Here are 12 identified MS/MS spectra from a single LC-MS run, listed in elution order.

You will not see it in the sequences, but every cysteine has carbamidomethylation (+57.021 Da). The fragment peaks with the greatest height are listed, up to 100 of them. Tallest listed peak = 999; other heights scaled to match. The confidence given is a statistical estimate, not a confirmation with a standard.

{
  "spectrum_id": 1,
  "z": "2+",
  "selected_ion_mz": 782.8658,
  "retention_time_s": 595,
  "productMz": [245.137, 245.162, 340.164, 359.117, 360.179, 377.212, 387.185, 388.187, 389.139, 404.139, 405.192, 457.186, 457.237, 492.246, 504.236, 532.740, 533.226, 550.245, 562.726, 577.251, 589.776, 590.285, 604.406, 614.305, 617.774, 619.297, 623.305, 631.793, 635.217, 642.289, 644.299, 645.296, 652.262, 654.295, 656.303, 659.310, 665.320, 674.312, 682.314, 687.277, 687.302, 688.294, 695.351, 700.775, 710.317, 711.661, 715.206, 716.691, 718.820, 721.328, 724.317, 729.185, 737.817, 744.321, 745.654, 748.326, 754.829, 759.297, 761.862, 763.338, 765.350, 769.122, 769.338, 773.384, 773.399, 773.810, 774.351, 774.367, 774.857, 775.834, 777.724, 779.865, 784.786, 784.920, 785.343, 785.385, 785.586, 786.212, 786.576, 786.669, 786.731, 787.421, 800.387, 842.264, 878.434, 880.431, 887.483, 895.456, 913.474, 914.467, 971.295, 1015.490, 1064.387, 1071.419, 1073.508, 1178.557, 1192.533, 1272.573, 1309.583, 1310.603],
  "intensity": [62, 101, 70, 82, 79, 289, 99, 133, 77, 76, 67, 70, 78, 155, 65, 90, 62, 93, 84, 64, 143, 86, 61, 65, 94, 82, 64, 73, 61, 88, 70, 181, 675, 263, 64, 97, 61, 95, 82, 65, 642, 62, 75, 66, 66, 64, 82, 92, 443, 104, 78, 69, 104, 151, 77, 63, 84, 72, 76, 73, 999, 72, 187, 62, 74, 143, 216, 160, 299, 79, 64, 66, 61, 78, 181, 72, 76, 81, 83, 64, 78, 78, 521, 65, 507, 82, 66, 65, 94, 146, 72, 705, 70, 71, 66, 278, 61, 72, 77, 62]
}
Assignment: KEEYHILCDTTR, probability 99%
PTMs: only the fixed ones
Theoretical neutral mass: 1563.7351 Da
Intensity explained: 52%
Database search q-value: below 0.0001
Peak identities:
* 360.179 = y3-NH3
* 377.212 = y3
* 387.185 = b3
* 457.237 = b7^2
* 492.246 = y4
* 533.226 = b4-NH3
* 550.245 = b4
* 589.776 = y9^2
* 645.296 = b10^2
* 652.262 = y5
* 654.295 = y10^2
* 659.310 = a5
* 687.302 = b5
* 710.317 = y11-NH3^2
* 718.820 = y11^2
* 748.326 = y6-NH3
* 765.350 = y6
* 774.367 = precursor-NH3^2
* 800.387 = b6
* 878.434 = y7
* 895.456 = b7-H2O
* 913.474 = b7
* 1015.490 = y8
* 1073.508 = b8
* 1178.557 = y9
* 1272.573 = b10-NH3

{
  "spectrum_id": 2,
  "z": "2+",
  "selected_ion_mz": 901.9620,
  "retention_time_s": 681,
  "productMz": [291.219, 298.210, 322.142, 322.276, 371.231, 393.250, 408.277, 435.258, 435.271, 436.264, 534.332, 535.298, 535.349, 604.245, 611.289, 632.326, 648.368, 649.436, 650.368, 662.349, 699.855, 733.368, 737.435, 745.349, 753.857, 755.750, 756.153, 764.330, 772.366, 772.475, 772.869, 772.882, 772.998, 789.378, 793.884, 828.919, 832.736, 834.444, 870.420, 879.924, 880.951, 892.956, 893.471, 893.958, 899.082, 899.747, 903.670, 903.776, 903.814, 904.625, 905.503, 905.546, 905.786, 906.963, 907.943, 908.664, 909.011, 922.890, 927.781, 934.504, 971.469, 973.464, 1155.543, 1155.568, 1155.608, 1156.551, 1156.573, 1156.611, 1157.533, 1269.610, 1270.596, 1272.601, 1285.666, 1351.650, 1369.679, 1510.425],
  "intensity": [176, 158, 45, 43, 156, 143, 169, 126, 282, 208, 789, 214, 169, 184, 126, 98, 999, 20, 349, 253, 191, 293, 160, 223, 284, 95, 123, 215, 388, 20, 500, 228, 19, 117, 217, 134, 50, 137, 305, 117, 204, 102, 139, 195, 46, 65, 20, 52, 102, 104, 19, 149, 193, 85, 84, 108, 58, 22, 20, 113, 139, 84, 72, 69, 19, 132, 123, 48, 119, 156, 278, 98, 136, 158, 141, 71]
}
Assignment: LLAHVNPSTHTENELK, probability 99%
PTMs: none
Theoretical neutral mass: 1801.9323 Da
Intensity explained: 40%
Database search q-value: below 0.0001
Peak identities:
* 298.210 = b3
* 371.231 = y3-H2O
* 435.271 = b4
* 534.332 = b5
* 632.326 = y5
* 648.368 = b6
* 733.368 = y6
* 772.366 = b14^2
* 772.869 = b14^2 M+1
* 828.919 = b15^2
* 870.420 = y7
* 892.956 = precursor-H2O^2
* 893.471 = precursor-NH3^2
* 971.469 = y8
* 1155.568 = y10
* 1269.610 = y11
* 1351.650 = y12-NH3

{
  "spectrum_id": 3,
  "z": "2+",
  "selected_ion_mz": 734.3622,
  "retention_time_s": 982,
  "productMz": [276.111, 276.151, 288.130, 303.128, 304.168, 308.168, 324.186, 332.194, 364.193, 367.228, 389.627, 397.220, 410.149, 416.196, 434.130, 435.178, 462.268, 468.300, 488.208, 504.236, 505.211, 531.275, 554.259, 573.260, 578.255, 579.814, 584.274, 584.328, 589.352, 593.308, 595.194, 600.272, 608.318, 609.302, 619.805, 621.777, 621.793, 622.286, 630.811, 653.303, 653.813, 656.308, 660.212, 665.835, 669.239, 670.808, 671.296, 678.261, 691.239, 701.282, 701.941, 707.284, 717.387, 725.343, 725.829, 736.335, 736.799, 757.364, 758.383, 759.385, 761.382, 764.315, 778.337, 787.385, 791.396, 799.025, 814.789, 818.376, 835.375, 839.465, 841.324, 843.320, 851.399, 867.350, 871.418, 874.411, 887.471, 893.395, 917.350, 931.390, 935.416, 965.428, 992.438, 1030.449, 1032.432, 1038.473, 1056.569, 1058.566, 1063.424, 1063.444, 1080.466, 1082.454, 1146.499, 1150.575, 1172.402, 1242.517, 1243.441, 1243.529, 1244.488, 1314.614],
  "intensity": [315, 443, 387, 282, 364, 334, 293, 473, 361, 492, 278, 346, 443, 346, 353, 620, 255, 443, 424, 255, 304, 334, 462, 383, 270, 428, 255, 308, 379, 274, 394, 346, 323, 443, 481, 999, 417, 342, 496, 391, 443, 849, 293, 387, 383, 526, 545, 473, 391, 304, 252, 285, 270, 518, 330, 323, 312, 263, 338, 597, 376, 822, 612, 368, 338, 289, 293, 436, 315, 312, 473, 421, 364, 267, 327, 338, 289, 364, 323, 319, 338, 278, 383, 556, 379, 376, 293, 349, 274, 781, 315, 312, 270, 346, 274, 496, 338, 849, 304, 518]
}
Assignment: HGLLGPSEECQLK, probability 90%
PTMs: only the fixed ones
Theoretical neutral mass: 1466.7188 Da
Intensity explained: 6%
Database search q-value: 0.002
Peak identities:
* 308.168 = b3
* 665.835 = y12^2
* 791.396 = b8
* 893.395 = y7
* 1030.449 = y9-NH3
* 1080.466 = b10

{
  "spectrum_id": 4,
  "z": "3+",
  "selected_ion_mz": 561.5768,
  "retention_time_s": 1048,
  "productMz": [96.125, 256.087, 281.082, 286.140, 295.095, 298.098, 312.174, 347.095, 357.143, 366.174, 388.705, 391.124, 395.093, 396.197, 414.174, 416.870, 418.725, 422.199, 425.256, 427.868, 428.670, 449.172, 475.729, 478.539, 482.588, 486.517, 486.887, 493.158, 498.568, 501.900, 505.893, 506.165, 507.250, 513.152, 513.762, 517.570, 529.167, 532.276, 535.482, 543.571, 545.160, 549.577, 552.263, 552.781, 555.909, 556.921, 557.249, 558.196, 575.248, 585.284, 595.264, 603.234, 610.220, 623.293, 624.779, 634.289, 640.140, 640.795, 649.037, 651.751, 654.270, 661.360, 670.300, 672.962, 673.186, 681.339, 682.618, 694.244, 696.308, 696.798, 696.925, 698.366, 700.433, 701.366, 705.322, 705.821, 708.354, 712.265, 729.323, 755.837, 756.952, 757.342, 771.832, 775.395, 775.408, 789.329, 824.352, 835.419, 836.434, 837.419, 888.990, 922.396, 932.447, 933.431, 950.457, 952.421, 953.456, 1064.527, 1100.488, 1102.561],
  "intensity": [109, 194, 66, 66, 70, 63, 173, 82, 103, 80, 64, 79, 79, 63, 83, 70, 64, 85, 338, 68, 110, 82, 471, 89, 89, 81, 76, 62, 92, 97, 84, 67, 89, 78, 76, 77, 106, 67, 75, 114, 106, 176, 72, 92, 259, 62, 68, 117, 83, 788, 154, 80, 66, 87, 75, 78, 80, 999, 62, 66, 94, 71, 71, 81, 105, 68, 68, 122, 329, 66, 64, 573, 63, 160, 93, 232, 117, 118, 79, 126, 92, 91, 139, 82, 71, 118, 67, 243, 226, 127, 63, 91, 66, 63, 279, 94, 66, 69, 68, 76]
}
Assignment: DGTECGIDHICIHR, probability 99%
PTMs: only the fixed ones
Theoretical neutral mass: 1681.7301 Da
Intensity explained: 45%
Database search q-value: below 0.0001
Peak identities:
* 256.087 = b3-H2O
* 312.174 = y2
* 347.095 = internal ECG
* 366.174 = internal IDH
* 391.124 = internal TEC
* 425.256 = y3
* 475.729 = y7^2
* 532.276 = y8^2
* 545.160 = b5-H2O
* 552.263 = y9-NH3^2
* 555.909 = precursor-NH3^3
* 585.284 = y4
* 640.795 = y10^2
* 681.339 = y5-NH3
* 696.308 = y11-H2O^2
* 696.798 = y11-NH3^2
* 698.366 = y5
* 705.322 = y11^2
* 755.837 = y12^2
* 835.419 = y6
* 932.447 = y7-H2O
* 933.431 = y7-NH3
* 950.457 = y7

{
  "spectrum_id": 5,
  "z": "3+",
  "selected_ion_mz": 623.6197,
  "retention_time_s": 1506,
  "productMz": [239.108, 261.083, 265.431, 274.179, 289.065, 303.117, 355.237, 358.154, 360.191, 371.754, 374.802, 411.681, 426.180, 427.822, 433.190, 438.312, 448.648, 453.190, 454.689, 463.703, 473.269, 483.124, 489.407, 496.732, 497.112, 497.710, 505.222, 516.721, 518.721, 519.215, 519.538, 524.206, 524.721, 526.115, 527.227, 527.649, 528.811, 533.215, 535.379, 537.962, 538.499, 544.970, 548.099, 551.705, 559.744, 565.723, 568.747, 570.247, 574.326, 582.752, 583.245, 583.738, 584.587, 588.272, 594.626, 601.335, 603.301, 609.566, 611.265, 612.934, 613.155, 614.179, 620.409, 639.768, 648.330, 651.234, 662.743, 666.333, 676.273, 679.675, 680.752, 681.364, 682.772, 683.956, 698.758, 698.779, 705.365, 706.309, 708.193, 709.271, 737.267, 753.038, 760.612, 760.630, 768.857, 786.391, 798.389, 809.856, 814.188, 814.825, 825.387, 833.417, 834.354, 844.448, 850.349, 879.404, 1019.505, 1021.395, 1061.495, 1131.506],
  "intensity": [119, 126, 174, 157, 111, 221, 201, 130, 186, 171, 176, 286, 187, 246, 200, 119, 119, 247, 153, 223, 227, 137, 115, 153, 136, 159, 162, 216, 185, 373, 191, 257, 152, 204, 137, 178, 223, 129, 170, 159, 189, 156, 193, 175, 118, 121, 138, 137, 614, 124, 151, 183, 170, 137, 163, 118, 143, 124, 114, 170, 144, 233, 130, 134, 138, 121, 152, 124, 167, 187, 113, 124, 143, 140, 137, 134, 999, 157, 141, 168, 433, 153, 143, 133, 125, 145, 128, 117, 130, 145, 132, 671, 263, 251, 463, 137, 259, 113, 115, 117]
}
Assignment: NSHTHCLWQMTLGQR, probability 90%
PTMs: only the fixed ones
Theoretical neutral mass: 1867.8570 Da
Intensity explained: 23%
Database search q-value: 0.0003
Peak identities:
* 360.191 = y3
* 518.721 = b8^2
* 574.326 = y5
* 582.752 = b9^2
* 639.768 = b10-NH3^2
* 698.779 = b11^2
* 705.365 = y6
* 737.267 = b6
* 825.387 = y13-H2O^2
* 833.417 = y7
* 850.349 = b7
* 1019.505 = y8

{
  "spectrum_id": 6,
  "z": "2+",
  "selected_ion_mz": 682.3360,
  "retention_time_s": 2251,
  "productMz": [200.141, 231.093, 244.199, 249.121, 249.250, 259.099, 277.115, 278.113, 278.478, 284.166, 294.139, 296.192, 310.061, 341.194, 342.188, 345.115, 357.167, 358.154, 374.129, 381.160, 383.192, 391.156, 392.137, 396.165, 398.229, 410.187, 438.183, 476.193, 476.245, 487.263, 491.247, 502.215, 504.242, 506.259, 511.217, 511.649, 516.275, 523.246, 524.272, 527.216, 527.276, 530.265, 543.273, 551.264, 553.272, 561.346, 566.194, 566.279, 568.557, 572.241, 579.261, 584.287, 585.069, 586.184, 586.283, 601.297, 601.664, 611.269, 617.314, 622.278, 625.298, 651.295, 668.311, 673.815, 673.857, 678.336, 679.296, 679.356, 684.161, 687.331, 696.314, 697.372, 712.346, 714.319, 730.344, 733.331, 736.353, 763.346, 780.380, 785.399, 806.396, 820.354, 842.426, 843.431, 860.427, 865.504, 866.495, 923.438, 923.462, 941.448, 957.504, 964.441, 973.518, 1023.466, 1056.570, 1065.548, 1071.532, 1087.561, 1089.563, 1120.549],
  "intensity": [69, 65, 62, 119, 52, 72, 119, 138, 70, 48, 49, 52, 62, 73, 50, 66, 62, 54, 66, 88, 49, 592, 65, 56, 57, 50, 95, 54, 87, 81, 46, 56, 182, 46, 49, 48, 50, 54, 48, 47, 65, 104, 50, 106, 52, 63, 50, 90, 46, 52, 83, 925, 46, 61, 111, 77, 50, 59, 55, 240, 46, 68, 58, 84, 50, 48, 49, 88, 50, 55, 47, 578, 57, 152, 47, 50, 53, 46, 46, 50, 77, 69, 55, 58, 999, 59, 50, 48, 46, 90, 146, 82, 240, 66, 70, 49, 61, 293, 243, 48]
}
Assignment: FENIYIGWGHK, probability 99%
PTMs: none
Theoretical neutral mass: 1362.6721 Da
Intensity explained: 47%
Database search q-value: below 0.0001
Peak identities:
* 249.121 = a2
* 277.115 = b2
* 284.166 = y2
* 341.194 = y3
* 374.129 = b3-NH3
* 391.156 = b3
* 438.183 = internal GWGH
* 476.245 = a4
* 487.263 = y8^2
* 504.242 = b4
* 527.276 = y4
* 584.287 = y5
* 673.815 = precursor-NH3^2
* 697.372 = y6
* 763.346 = b6-NH3
* 780.380 = b6
* 860.427 = y7
* 973.518 = y8
* 1023.466 = b8
* 1087.561 = y9

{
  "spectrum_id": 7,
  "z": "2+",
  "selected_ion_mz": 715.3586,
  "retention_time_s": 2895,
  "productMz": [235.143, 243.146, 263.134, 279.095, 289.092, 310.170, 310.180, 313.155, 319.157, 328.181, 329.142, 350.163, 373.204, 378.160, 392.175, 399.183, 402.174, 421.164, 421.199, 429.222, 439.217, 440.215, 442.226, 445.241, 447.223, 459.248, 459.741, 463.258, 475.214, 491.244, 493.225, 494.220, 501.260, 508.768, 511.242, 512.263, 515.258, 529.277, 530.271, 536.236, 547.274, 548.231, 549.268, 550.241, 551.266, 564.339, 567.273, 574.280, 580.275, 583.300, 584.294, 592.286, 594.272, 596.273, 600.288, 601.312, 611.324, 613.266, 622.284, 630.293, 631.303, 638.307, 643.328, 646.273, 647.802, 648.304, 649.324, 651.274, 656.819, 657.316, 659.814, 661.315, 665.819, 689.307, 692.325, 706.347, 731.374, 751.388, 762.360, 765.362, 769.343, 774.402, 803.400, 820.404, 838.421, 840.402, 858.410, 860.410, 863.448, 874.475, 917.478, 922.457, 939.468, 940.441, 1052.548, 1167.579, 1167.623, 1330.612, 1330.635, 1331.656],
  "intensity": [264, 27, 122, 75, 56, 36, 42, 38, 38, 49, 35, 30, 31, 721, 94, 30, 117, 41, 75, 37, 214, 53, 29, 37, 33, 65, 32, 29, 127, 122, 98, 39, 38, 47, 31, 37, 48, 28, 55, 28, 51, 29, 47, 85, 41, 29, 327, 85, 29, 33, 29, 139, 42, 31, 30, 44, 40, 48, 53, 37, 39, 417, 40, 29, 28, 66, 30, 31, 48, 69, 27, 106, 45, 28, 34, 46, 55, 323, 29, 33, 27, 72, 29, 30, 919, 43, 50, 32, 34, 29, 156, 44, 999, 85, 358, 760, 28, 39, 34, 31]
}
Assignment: VYDLTSLAQEYK, probability 99%
PTMs: none
Theoretical neutral mass: 1428.7137 Da
Intensity explained: 72%
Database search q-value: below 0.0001
Peak identities:
* 235.143 = a2
* 263.134 = b2
* 279.095 = internal YD
* 310.180 = y2
* 329.142 = internal AQE
* 350.163 = a3
* 373.204 = internal TSLA
* 378.160 = b3
* 392.175 = internal YDL
* 421.164 = internal QEY
* 421.199 = y3-H2O
* 439.217 = y3
* 442.226 = internal LAQE
* 491.244 = b4
* 493.225 = internal YDLT
* 549.268 = y4-H2O
* 550.241 = y4-NH3
* 567.273 = y4
* 574.280 = b5-H2O
* 584.294 = y10^2
* 592.286 = b5
* 638.307 = y5
* 656.819 = y11-H2O^2
* 657.316 = y11-NH3^2
* 661.315 = b6-H2O
* 665.819 = y11^2
* 706.347 = precursor-H2O^2
* 751.388 = y6
* 774.402 = b7-H2O
* 820.404 = y7-H2O
* 838.421 = y7
* 863.448 = b8
* 922.457 = y8-NH3
* 939.468 = y8
* 1052.548 = y9
* 1167.579 = y10
* 1330.635 = y11

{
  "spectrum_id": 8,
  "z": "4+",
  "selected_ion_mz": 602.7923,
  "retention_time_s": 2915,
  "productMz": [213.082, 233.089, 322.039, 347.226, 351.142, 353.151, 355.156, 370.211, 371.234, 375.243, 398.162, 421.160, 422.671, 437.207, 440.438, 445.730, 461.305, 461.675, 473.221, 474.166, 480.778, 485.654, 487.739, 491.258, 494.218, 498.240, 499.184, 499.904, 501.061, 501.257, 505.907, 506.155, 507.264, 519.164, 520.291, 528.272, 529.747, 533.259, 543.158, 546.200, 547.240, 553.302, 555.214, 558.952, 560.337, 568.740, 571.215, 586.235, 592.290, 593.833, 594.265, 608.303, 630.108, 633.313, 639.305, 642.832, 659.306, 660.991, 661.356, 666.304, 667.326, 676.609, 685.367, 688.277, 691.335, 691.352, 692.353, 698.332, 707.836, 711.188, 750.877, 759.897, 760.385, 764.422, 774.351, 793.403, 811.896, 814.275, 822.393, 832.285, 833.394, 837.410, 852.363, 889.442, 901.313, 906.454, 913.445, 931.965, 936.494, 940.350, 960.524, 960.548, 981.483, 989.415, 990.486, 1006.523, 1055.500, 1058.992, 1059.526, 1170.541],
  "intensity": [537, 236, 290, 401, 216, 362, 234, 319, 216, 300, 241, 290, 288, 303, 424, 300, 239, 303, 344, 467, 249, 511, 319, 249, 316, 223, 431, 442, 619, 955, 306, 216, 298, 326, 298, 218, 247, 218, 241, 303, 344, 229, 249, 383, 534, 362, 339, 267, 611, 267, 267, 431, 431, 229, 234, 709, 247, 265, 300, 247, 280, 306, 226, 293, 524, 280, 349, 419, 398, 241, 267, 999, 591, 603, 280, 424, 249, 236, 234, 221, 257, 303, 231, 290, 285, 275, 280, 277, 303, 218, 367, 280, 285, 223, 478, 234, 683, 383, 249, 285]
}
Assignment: TTPMDSTGVPHILEHTVLCGSR, probability 90%
PTMs: only the fixed ones
Theoretical neutral mass: 2407.1624 Da
Intensity explained: 11%
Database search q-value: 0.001
Peak identities:
* 529.747 = y9^2
* 558.952 = y15^3
* 592.290 = y5
* 642.832 = y11^2
* 691.352 = y6
* 750.877 = y13-H2O^2
* 759.897 = y13^2
* 931.965 = y17^2

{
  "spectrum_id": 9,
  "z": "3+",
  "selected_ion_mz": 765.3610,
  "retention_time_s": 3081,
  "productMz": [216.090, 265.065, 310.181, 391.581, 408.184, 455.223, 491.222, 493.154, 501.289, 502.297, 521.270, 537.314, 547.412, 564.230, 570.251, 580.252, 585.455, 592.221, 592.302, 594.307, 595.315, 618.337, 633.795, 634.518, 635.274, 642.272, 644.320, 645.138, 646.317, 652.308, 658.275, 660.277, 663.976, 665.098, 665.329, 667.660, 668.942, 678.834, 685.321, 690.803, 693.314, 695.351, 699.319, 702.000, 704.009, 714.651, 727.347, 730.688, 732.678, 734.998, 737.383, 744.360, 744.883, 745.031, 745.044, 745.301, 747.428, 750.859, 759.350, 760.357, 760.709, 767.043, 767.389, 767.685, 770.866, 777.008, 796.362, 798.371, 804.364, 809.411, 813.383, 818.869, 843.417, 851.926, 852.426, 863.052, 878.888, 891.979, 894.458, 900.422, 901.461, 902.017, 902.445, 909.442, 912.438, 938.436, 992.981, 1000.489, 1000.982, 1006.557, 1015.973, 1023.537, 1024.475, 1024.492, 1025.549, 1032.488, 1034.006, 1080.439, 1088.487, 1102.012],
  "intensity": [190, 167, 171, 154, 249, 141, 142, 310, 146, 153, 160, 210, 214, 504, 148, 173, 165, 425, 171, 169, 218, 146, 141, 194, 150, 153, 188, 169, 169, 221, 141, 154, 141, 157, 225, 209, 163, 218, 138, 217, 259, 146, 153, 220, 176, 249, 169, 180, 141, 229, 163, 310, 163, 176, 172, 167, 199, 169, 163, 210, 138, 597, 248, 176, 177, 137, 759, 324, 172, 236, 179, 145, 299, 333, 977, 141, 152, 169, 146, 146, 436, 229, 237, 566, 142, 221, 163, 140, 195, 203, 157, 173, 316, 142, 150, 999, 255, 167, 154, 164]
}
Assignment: TEDM[Oxidation]VSQLHTNLLGSMLTCK, probability 90%
PTMs: oxidation on M4
Theoretical neutral mass: 2293.0752 Da
Intensity explained: 30%
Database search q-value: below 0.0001
Peak identities:
* 408.184 = y3
* 455.223 = y8^2
* 493.154 = b4
* 521.270 = y4
* 564.230 = a5
* 592.221 = b5
* 652.308 = y5
* 678.834 = y12-H2O^2
* 693.314 = b12^2
* 759.350 = precursor-H2O^3
* 796.362 = y7
* 843.417 = y15-NH3^2
* 851.926 = y15^2
* 878.888 = b16-NH3^2
* 901.461 = y16^2
* 909.442 = y8
* 1000.489 = y18-CH4SO^2
* 1000.982 = y18-CH4SO^2 M+1
* 1032.488 = y18^2
* 1088.487 = y19-NH3^2

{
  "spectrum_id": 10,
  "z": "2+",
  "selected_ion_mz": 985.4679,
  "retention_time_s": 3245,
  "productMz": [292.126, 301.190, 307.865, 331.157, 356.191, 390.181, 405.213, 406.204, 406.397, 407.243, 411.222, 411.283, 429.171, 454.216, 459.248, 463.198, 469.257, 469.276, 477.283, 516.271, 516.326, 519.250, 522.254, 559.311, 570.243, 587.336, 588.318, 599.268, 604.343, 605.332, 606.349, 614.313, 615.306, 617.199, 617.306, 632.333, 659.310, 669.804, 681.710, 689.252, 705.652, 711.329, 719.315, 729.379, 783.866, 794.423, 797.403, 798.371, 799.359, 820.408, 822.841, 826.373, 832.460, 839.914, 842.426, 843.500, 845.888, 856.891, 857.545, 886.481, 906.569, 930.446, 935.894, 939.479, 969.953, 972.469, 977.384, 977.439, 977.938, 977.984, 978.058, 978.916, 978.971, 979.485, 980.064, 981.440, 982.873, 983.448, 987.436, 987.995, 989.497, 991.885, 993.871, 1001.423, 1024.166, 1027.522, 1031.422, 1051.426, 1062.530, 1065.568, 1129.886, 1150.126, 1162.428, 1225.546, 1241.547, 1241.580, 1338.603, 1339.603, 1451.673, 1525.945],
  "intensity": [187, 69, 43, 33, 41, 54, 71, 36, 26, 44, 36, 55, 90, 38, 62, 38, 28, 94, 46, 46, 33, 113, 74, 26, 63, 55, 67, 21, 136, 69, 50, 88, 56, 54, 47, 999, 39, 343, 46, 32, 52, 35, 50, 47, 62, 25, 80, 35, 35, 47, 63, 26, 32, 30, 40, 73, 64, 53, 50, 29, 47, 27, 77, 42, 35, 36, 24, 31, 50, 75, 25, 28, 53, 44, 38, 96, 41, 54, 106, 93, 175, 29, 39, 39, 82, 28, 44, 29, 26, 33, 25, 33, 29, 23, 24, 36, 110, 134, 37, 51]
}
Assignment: YQLNLPPYPDTACVYR, probability 90%
PTMs: only the fixed ones
Theoretical neutral mass: 1968.9404 Da
Intensity explained: 40%
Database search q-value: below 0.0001
Peak identities:
* 292.126 = b2
* 356.191 = internal QLN
* 405.213 = b3
* 519.250 = b4
* 604.343 = a5
* 615.306 = b5-NH3
* 632.333 = b5
* 669.804 = y11^2
* 729.379 = b6
* 839.914 = y14^2
* 972.469 = b8-NH3
* 981.440 = y8
* 989.497 = b8
* 1241.547 = y10
* 1338.603 = y11
* 1339.603 = y11 M+1
* 1451.673 = y12

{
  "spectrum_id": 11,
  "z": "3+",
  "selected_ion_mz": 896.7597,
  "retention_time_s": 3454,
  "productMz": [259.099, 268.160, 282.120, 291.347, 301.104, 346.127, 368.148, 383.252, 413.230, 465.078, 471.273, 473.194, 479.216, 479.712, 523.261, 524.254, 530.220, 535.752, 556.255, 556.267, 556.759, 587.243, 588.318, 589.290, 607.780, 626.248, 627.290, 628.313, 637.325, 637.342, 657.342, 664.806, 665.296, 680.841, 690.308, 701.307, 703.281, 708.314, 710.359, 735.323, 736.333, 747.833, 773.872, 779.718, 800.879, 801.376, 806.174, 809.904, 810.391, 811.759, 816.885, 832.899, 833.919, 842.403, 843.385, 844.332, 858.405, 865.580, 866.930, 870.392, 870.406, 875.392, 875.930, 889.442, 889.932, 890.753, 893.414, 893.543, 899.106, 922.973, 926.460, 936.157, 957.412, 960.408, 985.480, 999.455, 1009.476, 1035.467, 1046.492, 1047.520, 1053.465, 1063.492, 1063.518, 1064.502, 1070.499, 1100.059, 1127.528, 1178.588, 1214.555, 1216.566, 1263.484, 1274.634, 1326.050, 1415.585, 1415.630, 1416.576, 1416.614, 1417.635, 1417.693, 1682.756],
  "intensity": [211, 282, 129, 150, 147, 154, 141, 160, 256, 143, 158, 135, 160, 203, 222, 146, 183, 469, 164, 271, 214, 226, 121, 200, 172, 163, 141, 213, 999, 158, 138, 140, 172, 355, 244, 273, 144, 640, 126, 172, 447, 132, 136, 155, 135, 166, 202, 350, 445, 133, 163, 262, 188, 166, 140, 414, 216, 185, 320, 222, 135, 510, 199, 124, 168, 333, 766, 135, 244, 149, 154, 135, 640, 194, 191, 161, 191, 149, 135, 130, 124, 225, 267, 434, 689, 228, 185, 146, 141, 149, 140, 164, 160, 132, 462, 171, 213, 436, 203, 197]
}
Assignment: SPGGSSGGEGALIGSGGSPLGLGTDMGGSIR, probability 85%
PTMs: none
Theoretical neutral mass: 2687.2821 Da
Intensity explained: 38%
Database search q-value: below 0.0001
Peak identities:
* 259.099 = internal GSGG
* 368.148 = b5-H2O
* 471.273 = y5-H2O
* 473.194 = b6
* 523.261 = y11-H2O^2
* 530.220 = b7
* 587.243 = b8
* 628.313 = y13-H2O^2
* 637.325 = y13^2
* 680.841 = y14^2
* 800.879 = y18-H2O^2
* 801.376 = y18-NH3^2
* 809.904 = y18^2
* 844.332 = b11
* 875.392 = y9-H2O
* 890.753 = precursor-H2O^3
* 893.414 = y9
* 922.973 = y20^2
* 957.412 = b12
* 1046.492 = y11-NH3
* 1063.518 = y11
* 1070.499 = b13
* 1100.059 = y25-NH3^2
* 1127.528 = b14
* 1214.555 = b15
* 1415.630 = b18
* 1417.693 = y15
* 1682.756 = b21

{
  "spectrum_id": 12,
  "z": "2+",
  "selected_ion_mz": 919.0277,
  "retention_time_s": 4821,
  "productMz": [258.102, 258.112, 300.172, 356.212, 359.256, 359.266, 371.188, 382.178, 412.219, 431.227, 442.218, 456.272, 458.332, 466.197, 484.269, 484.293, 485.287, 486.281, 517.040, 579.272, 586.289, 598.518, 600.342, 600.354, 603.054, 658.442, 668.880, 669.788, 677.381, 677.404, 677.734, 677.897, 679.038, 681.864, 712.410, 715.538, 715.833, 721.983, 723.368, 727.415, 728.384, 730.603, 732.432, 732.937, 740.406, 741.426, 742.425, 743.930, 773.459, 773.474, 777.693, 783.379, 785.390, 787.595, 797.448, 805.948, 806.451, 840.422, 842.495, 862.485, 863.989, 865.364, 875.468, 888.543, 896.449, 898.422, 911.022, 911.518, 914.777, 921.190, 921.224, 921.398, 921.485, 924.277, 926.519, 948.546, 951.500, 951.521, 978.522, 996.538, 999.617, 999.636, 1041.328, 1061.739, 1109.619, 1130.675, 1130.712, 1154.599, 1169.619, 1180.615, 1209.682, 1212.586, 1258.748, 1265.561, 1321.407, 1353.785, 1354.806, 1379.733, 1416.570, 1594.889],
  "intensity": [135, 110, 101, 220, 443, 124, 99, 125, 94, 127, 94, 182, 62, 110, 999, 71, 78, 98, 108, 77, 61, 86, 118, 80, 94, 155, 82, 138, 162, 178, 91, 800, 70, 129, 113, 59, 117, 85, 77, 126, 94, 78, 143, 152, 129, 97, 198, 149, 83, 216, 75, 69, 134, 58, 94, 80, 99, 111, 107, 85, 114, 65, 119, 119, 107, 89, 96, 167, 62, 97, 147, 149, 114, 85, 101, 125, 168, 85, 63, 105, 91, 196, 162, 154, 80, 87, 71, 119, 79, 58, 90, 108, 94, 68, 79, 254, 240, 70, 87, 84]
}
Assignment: ILEQPQELLDSIVLVK, probability 99%
PTMs: none
Theoretical neutral mass: 1836.0608 Da
Intensity explained: 27%
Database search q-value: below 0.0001
Peak identities:
* 356.212 = b3
* 359.266 = y3
* 371.188 = internal LEQ
* 458.332 = y4
* 484.269 = b4
* 658.442 = y6
* 668.880 = y12-NH3^2
* 677.404 = y12^2
* 732.432 = y13-H2O^2
* 732.937 = y13-H2O^2 M+1
* 741.426 = y13^2
* 773.474 = y7
* 797.448 = y14-NH3^2
* 805.948 = y14^2
* 806.451 = y14^2 M+1
* 862.485 = y15^2
* 951.521 = b8
* 999.636 = y9
* 1353.785 = y12
* 1379.733 = b12

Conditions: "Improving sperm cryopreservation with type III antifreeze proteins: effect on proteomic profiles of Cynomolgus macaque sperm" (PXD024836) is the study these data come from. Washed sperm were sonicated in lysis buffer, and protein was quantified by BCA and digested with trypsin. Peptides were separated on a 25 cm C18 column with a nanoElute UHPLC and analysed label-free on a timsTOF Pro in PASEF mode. Recorded for this sample: organism: Macaca fascicularis; material: sperm. Protease used: trypsin. Recorded on timsTOF Pro.